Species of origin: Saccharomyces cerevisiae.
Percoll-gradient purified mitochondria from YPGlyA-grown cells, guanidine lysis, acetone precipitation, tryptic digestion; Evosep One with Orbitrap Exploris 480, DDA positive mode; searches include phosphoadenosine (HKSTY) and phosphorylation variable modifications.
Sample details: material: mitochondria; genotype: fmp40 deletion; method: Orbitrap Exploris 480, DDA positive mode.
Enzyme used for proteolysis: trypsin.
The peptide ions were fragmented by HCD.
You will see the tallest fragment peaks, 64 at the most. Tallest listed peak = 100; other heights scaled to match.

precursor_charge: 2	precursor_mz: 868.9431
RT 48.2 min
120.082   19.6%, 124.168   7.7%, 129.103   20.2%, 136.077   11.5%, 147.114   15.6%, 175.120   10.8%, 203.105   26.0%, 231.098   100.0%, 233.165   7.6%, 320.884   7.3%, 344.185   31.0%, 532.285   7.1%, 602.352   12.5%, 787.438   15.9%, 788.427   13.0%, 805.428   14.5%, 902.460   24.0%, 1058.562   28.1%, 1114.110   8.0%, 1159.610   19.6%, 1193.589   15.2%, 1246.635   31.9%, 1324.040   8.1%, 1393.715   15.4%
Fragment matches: 147.114 = y1 +K; 602.352 = y6; 787.438 = y8 +GQ; 902.460 = y9 +D; 1058.562 = y11 +GV; 1159.610 = y12 +T; 1246.635 = y13 +S; 1393.715 = y14 +F; 231.098 = b2 +TE; 344.185 = b3 +I; 129.103 = y1-18; 203.105 = a2; 120.082 = imm F
Top candidate: TEIFSTGVDGQAGVDIK [confident]
Formula: C75H121N19O28
Calculated monoisotopic mass: 1735.8628 Da
Precursor error: +5.1 ppm
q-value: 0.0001
Order taken from the database: T1-E2, G7-V8, G10-Q11, A12-I16